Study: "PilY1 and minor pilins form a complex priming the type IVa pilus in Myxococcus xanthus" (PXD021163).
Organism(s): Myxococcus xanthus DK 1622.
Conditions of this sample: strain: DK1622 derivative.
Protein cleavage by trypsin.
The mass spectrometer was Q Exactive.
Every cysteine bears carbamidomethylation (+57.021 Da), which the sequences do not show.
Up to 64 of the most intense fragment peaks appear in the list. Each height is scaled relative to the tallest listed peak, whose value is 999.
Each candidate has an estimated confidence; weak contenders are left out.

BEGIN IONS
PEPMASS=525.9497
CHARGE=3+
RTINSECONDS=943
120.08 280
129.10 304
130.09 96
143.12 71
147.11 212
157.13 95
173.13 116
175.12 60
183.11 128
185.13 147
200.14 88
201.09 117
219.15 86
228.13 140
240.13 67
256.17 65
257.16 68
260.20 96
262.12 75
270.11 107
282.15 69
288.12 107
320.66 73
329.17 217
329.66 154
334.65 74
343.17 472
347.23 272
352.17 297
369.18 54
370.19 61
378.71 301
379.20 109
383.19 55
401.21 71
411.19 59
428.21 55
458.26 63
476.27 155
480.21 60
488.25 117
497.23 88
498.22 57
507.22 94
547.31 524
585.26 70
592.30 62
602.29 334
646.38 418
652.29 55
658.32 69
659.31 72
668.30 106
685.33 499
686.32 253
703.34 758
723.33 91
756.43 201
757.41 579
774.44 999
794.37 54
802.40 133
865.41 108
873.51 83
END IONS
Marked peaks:
b2-H2O++	120.08
y1-H2O+	129.10
y1-NH3+	130.09
y1+	147.11
internal-VQ-CO	200.14
internal-AE	201.09
internal-VQ	228.13
b2-NH3+	240.13
b2+	257.16
y2+	260.20
internal-AES-H2O	270.11
internal-AES	288.12
b7-H2O++	343.17
y3+	347.23
b7++	352.17
b4+	401.21
internal-QVAE	428.21
y4-H2O+	458.26
y4+	476.27
b5+	488.25
y5+	547.31
b6-NH3+	585.26
b6+	602.29
y6+	646.38
b7-H2O+	685.33
b7+	703.34
y7-H2O+	756.43
y7-NH3+	757.41
y7+	774.44
b8+	802.40
y8+	873.51
Match: KQSGSNTVQVAESIK (high, 99%)
Intensity explained: 71%; Species: Myxococcus xanthus; Neutral mass: 1574.827 Da